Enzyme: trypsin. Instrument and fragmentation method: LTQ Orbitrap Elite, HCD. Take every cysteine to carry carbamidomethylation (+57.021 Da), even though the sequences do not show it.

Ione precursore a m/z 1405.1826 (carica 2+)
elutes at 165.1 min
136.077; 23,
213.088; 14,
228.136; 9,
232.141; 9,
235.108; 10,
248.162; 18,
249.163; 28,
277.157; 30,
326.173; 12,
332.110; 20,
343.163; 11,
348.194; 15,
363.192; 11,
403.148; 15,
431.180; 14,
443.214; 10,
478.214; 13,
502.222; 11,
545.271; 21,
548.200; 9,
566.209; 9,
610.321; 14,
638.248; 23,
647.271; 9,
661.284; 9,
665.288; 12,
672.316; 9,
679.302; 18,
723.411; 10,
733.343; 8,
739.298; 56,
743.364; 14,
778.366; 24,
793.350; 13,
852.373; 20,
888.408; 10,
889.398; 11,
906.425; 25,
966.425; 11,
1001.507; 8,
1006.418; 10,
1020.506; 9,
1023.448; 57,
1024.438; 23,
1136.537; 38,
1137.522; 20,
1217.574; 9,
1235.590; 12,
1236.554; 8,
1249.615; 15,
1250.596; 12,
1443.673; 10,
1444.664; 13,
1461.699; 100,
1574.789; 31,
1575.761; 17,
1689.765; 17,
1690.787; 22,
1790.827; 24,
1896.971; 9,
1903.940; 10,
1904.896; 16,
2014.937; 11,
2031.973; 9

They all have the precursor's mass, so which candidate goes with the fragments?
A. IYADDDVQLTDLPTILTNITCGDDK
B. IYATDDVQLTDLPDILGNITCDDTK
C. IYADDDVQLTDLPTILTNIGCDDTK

B, sequence IYATDDVQLTDLPDILGNITCDDTK.

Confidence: near certain
Interpreted peaks: 136.077 immonium Y, 213.088 int(PD), 228.136 int(VQ), 235.108 int(YA), 248.162 y2, 249.163 a2, 277.157 b2, 326.173 int(DLP), 332.110 int(TDD), 343.163 int(DVQ), 348.194 b3, 363.192 y3, 403.148 int(ATDD), 431.180 int(TDDV), 478.214 y4, 610.321 int(PDILGN), 638.248 y5, 661.284 b6-H2O, 679.302 b6, 739.298 y6, 778.366 b7, 852.373 y7, 888.408 b8-H2O, 889.398 b8-NH3, 906.425 b8, 966.425 y8, 1001.507 b9-H2O, 1006.418 y9-NH3, 1023.448 y9, 1136.537 y10, 1217.574 b11-H2O, 1235.590 b11, 1249.615 y11, 1443.673 y13-H2O, 1444.664 y13-NH3, 1461.699 y13, 1574.789 y14, 1903.940 y17